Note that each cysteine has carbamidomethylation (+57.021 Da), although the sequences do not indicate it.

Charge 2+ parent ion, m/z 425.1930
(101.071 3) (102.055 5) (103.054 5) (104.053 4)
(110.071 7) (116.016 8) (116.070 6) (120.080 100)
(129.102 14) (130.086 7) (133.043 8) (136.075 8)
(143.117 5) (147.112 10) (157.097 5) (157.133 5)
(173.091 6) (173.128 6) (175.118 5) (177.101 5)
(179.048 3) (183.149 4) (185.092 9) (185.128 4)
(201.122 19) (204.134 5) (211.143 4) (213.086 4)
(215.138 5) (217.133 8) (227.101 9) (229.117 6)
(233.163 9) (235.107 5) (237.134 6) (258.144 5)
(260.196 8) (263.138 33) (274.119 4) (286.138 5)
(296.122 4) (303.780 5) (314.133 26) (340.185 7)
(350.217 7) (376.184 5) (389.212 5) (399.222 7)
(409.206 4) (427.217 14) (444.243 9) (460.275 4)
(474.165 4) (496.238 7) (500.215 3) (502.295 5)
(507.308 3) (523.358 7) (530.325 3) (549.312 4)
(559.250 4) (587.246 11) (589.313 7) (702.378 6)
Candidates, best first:
1. SPELCPF - leaning
Neutral mass: 848.371 Da
Assigned peaks:
- 102.06: imm E
- 120.08: imm F
- 133.04: imm C(cam)
- 157.10: a2
- 185.09: b2
- 263.14: y2
- 286.14: a3
- 296.12: b3-H2O
- 314.13: b3
- 340.19: PEL internal
- 399.22: a4
- 409.21: b4-H2O
- 427.22: b4
- 500.22: PELC internal
- 559.25: a5
- 587.25: b5

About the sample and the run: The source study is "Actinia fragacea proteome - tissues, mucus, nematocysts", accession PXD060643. organism=Actinia fragacea. Sample conditions: extract: SDT buffer protein extract, trypsin digest. The enzyme used for digestion was trypsin. MS instrument: Q Exactive HF | fragmentation: HCD.